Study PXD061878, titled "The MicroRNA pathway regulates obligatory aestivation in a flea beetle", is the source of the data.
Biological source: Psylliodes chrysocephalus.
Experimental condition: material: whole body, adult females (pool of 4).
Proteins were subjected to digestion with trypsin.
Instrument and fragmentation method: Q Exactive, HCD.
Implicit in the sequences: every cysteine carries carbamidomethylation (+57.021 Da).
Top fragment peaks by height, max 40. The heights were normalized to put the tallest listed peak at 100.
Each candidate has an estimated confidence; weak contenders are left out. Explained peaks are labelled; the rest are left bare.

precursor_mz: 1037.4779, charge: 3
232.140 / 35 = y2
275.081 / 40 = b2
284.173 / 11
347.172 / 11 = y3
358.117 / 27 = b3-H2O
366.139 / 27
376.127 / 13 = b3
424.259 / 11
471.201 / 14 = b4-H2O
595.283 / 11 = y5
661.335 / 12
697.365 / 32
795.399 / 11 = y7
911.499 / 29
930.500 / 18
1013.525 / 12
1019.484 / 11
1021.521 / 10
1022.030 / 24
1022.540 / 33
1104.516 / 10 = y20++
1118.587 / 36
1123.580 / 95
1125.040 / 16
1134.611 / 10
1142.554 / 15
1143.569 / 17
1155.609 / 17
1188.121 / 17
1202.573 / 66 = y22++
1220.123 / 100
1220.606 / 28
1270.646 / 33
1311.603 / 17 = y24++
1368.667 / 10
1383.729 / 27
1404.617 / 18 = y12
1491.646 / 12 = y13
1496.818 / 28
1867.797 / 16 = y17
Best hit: NCTLSMPVINITGSMSPHMEDTVTFN[+0.9840]GR
Match probability: 90%
Could also be: none close
Modifications: deamidation on N26; Elemental formula: C129H208N36O45S4; Error: +4.5 ppm; Explained intensity: 31%; Bond coverage: 12 of 27; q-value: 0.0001; Species: Psylliodes chrysocephalus